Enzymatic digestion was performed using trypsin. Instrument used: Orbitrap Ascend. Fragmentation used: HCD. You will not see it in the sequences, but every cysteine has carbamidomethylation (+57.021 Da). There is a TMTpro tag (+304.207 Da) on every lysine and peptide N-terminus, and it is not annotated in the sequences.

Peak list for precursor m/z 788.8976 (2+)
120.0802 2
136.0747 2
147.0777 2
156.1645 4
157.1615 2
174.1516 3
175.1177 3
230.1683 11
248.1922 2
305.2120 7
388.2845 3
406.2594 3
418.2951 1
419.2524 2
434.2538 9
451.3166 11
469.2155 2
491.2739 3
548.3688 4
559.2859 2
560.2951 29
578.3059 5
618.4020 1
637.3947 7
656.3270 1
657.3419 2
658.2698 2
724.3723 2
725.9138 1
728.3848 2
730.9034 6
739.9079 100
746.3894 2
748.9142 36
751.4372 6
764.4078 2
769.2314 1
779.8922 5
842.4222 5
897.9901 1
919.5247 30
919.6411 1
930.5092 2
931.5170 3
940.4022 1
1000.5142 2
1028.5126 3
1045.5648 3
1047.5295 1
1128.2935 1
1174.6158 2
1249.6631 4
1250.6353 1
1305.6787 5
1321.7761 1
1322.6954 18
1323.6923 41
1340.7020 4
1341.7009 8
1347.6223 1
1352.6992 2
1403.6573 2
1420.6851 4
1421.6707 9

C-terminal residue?
Residue: lysine (K).

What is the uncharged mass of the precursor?
The neutral mass is 1575.781 Da, from (m/z − 1.00728) × 2.

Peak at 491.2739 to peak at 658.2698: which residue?
Spacing 166.9959 -> serine (S) with phosphorylation, residue mass 166.9984.

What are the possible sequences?
EGS[Phospho]PANWK
Estimated probability: 99%

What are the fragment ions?
whole tag (305.2120), a1 (406.2594), b1 (434.2538), y1 (451.3166), internal PANW (469.2155), b2 (491.2739), b3-H3PO4 (560.2951), y2 (637.3947), b4-H3PO4 (657.3419), b3 (658.2698), b5-H3PO4 (728.3848), precursor-H3PO4²⁺ (739.9079), y3 (751.4372), precursor-H2O²⁺ (779.8922), b6-H3PO4 (842.4222), y5 (919.5247), b6 (940.4022), b7-H3PO4 (1028.5126), y7-H3PO4 (1045.5648)